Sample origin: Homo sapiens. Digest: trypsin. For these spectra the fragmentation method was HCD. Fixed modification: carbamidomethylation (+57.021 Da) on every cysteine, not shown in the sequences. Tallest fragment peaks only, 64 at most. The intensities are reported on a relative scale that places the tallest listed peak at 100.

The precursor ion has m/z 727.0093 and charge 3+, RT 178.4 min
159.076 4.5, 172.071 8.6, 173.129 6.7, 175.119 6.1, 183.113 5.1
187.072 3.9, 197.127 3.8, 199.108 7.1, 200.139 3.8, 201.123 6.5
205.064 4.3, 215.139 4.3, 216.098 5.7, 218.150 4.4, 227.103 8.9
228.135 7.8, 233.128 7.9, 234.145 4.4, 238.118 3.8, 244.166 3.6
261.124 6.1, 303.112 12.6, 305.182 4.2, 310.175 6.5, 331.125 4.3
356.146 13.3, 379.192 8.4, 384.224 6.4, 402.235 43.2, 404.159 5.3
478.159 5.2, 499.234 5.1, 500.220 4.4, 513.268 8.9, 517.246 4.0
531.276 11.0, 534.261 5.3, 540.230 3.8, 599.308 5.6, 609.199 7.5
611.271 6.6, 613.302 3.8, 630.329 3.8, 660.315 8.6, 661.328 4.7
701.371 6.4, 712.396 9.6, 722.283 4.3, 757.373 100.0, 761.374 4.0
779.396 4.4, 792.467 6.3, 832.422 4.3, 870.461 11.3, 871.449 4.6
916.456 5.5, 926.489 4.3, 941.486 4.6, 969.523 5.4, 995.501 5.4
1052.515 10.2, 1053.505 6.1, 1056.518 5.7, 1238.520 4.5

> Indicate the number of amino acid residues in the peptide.
A total of 21 residues.

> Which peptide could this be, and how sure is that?
NGMTLLMM[Oxidation]GSADALPEEPSAK (good); alternatively NGMTLLM[Oxidation]MGSADALPEEPSAK (speculative)
The site of the modification is ambiguous.

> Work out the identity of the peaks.
int SA at 159.076 | b2 at 172.071 | int AD at 187.072 | int TL-H2O at 197.127 | int PE-CO at 199.108 | y2-H2O at 200.139 | y2-NH3 at 201.123 | int M[Oxidation]G at 205.064 | int TL at 215.139 | int GSA at 216.098 | y2 at 218.150 | int PE at 227.103 | b3 at 303.112 | y3 at 305.182 | int GSAD at 331.125 | int PEE at 356.146 | y7++ at 379.192 | y4-H2O at 384.224 | y4 at 402.235 | b4 at 404.159 | b5-H2O at 499.234 | b5-NH3 at 500.220 | y5-H2O at 513.268 | b5 at 517.246 | y5 at 531.276 | int PEEPS at 540.230 | b6-NH3 at 613.302 | b6 at 630.329 | y6 at 660.315 | y7 at 757.373 | b7 at 761.374 | y8 at 870.461 | y9 at 941.486 | y10 at 1056.518 | b12 at 1238.520

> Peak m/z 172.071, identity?
The identity of the m/z 172.071 peak is b2: the first 2 residues (NG), charge 1+.

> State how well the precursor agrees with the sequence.
The m/z calculates to 727.0075, so the error is +2.5 ppm.

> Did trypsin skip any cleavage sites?
No site was missed.